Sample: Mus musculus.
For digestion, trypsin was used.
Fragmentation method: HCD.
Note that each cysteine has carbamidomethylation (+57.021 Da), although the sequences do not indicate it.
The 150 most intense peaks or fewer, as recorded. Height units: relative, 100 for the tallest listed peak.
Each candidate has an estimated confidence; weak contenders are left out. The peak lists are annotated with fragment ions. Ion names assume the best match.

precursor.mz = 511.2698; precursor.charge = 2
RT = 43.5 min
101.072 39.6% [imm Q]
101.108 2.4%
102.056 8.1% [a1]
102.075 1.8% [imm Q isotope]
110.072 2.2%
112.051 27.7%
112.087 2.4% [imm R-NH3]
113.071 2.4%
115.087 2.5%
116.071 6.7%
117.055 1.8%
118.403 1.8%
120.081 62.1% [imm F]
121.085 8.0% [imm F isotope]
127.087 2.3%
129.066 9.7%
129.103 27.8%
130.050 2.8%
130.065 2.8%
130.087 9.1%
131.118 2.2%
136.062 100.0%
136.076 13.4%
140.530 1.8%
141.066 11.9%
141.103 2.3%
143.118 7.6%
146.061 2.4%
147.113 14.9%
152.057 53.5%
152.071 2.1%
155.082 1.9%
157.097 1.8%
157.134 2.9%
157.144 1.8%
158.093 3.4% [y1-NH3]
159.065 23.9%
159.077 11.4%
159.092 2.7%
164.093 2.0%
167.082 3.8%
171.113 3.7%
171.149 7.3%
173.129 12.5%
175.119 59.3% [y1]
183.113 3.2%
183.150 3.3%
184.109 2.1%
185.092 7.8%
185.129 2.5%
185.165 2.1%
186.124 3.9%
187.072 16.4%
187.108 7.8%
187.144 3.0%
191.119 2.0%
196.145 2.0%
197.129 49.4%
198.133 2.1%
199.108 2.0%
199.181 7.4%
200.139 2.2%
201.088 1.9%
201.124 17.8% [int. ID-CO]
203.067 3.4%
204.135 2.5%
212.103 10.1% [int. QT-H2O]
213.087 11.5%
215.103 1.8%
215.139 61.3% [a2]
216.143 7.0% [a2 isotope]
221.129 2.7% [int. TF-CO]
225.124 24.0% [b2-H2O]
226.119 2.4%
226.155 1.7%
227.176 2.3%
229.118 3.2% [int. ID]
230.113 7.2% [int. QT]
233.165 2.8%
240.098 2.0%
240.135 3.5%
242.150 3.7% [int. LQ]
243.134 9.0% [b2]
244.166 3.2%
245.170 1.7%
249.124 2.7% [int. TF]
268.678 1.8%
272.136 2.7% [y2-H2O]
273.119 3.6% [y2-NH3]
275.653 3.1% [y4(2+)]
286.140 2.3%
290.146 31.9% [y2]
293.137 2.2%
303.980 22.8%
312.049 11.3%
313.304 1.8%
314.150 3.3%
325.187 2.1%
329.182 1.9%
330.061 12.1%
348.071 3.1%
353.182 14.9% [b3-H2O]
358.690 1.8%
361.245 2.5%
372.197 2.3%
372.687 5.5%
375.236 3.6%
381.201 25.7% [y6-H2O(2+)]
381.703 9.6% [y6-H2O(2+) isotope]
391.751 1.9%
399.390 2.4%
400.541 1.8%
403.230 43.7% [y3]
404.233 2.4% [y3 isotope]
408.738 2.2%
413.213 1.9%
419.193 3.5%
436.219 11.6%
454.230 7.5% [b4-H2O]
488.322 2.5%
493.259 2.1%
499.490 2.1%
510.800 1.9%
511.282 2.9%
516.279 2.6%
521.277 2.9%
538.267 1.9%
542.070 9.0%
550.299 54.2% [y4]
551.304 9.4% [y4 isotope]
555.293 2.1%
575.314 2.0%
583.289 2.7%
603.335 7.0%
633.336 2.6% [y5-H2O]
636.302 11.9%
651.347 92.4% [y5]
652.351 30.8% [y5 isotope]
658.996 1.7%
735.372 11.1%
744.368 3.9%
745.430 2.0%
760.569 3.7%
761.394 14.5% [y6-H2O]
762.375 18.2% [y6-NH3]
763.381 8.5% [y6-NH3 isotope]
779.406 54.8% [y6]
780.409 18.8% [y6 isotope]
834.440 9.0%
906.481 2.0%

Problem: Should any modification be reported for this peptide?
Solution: The answer is no.

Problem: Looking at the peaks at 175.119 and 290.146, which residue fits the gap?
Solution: The peaks are 115.027 apart, matching aspartate (D) with residue mass 115.027.

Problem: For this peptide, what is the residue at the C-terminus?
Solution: Arginine (R)

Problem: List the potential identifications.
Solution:
#1 ELQTFIDR, confident

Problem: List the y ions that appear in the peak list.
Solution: y1, y2, y3, y4, y5 and y6.

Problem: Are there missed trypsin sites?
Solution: None.

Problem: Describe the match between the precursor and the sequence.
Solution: The error is +1.0 ppm, given a calculated m/z of 511.2693.